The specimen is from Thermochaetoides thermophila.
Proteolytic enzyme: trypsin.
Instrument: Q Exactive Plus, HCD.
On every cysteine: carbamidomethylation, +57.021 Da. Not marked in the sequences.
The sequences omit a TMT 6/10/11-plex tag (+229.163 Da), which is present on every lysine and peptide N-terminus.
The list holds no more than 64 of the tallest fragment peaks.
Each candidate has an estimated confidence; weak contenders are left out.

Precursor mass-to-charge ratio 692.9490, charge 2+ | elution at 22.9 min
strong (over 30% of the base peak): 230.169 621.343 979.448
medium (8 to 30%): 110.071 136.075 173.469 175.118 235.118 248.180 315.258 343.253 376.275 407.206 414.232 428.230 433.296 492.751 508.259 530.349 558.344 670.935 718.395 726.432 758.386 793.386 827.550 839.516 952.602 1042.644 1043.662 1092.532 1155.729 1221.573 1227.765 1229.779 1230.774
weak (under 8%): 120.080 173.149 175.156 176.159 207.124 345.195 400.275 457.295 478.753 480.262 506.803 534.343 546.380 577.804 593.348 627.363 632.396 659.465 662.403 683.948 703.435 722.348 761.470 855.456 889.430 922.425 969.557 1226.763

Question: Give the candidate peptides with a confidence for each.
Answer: LNTPIAAVK
Estimated probability: 0.85
Other candidates: LNTPAIAVK [0.05]
The peaks leave doubt about the order of one residue pair.

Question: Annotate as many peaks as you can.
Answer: 230.17 cleaved tag; 827.55 y6; 558.34 b3; 343.25 b1; 1042.64 y8; 376.28 y1; 839.52 b6; 315.26 a1; 530.35 a3; 683.95 prec-H2O 2+; 546.38 y3; 457.30 b2
Further peaks fit a co-eluting peptide: DYLPHELGEATVDTMR [z=3] - 175.12 y1; 407.21 y3; 508.26 b2; 621.34 b3; 718.40 b4; 722.35 y6; 793.39 y7; 855.46 b5; 922.43 y8; 979.45 y9; 1092.53 y10; 1221.57 y11